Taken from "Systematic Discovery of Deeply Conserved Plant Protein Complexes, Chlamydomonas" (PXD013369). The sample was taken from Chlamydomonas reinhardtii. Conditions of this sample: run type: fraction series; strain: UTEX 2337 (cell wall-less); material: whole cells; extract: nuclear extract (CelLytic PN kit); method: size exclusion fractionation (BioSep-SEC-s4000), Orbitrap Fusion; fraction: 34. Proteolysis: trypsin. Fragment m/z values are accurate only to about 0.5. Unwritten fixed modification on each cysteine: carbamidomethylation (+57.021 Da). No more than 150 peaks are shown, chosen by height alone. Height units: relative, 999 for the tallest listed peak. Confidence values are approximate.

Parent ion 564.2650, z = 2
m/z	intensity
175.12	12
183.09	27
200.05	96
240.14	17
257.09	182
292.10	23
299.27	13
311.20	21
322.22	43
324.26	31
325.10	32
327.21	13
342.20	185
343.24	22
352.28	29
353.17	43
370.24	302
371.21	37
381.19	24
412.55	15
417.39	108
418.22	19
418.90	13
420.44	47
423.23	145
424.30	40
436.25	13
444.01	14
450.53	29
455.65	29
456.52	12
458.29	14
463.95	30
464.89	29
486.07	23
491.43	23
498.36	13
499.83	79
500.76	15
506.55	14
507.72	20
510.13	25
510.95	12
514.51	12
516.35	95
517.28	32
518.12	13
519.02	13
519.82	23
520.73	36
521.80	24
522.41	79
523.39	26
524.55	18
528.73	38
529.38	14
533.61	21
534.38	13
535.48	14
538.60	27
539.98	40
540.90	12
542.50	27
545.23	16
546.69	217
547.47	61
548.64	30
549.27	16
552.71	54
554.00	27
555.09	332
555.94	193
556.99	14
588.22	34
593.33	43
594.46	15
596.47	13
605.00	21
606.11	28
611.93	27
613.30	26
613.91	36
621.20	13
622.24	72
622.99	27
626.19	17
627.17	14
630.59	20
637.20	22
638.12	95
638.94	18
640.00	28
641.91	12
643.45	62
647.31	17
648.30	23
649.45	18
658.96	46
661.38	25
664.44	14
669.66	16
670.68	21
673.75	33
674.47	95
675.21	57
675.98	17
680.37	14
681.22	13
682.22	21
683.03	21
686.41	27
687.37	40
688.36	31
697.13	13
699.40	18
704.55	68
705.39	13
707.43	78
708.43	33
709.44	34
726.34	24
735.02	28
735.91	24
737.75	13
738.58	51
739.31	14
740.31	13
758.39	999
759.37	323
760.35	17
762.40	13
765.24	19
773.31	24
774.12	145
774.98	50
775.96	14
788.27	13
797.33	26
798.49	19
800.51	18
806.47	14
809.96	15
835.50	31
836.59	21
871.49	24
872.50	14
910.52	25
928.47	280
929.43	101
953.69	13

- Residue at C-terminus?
  R, arginine.

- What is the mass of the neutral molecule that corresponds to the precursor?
  1126.515 Da. Working: subtract the proton mass 1.00728 from the m/z, then multiply by 2.

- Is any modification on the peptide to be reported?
  No reportable modification.

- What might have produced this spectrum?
  1) AQGLPYCYR, 0.99

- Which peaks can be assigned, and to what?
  {"183.09": "b2-NH3", "200.05": "b2", "257.09": "b3", "342.20": "a4", "352.28": "b4-H2O", "353.17": "b4-NH3", "370.24": "b4", "371.21": "b4 isotope", "555.09": "prec-H2O++", "613.30": "b6-NH3", "661.38": "y4", "758.39": "y5", "759.37": "y5 isotope", "773.31": "b7-NH3", "871.49": "y6", "872.50": "y6 isotope", "928.47": "y7", "929.43": "y7 isotope"}

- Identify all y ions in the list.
  y4, y5, y6 and y7.

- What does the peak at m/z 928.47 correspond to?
  Peak at m/z 928.47, assigned y7: the last 7 residues (GLPYCYR), charge 1+.

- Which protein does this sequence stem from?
  glutamate--tRNA ligase (CHLRE_07g313700v5, A0A2K3DII9), residues 202 to 210.

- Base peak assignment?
  That's y5 at m/z 758.39, in other words the last 5 residues (PYCYR), charge 1+.